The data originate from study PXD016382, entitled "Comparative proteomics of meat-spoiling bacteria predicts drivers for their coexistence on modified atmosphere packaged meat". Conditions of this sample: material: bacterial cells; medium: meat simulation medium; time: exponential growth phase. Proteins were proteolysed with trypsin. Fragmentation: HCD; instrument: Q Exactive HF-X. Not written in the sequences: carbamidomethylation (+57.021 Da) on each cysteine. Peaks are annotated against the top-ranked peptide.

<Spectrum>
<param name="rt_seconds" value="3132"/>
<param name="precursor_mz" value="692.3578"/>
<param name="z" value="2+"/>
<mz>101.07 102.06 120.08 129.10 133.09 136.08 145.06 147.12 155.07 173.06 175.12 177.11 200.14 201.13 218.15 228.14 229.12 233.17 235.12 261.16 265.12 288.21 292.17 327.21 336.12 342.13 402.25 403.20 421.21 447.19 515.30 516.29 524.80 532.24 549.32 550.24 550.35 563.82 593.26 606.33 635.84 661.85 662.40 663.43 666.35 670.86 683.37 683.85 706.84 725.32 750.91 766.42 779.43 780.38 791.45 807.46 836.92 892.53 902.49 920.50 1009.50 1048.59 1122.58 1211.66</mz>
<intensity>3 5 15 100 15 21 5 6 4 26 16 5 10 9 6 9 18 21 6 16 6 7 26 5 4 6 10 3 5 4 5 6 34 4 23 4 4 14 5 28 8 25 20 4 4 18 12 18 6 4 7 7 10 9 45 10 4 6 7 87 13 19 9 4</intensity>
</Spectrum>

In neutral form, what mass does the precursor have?
It is 1382.701 Da, since (m/z − 1.00728) × 2 gives that value.

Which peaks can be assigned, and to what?
imm(E) = 102.06; imm(F) = 120.08; imm(Y) = 136.08; a1 = 145.06; b1 = 173.06; y1 = 175.12; int(NL-CO) = 200.14; int(NL) = 228.14; int(LF-CO) = 233.17; int(LF) = 261.16; y2 = 288.21; int(YK) = 292.17; b2 = 336.12; y3 = 402.25; int(YKE-H2O) = 403.20; int(YKE) = 421.21; b3-NH3 = 447.19; y8-NH3++ = 516.29; y8++ = 524.80; y4 = 549.32; b4 = 593.26; y9++ = 606.33; y6 = 791.45; y7-H2O = 902.49; y7 = 920.50; y8 = 1048.59; y9 = 1211.66

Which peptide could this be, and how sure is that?
(+43.01)-EYKEELFNLR (prob. 90%)